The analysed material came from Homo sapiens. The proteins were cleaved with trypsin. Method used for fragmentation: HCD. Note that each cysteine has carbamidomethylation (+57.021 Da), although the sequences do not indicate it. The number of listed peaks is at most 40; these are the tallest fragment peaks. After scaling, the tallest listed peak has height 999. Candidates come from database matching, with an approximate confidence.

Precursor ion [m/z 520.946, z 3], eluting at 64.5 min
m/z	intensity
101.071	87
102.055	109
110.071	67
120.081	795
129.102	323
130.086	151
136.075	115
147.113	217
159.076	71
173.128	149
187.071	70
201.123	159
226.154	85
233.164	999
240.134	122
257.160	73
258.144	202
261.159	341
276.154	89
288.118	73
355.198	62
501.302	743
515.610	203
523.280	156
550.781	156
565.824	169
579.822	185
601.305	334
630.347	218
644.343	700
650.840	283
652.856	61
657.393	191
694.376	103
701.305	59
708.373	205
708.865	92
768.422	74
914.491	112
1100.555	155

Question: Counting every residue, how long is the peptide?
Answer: Length: 14 residues.

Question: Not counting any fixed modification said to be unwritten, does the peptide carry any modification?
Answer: No modifications to list.

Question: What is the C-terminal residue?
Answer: Lysine, written K.

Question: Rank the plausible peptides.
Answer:
#1 FIVTGEEQGVPKEK [0.99]

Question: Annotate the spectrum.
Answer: 101.071 Q immonium | 102.055 E immonium | 120.081 F immonium | 129.102 y1-H2O | 130.086 y1-NH3 | 147.113 y1 | 159.076 int. TG | 173.128 int. VT-CO | 187.071 int. GE | 201.123 int. VT | 226.154 int. PK | 233.164 a2 | 258.144 y2-H2O | 261.159 b2 | 276.154 y2 | 288.118 int. TGE | 355.198 int. PKE | 501.302 y4 | 550.781 y10^2+ | 601.305 y11^2+ | 650.840 y12^2+ | 657.393 y6 | 768.422 y7-NH3 | 914.491 y8 | 1100.555 y10

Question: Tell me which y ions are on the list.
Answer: y1, y2, y4, y6, y8, y10, y11 and y12.

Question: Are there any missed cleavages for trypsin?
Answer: The chain stayed uncut after K12, which makes 1.

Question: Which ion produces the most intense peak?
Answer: m/z 233.164 = a2; the first 2 residues (FI), charge 1+, minus CO.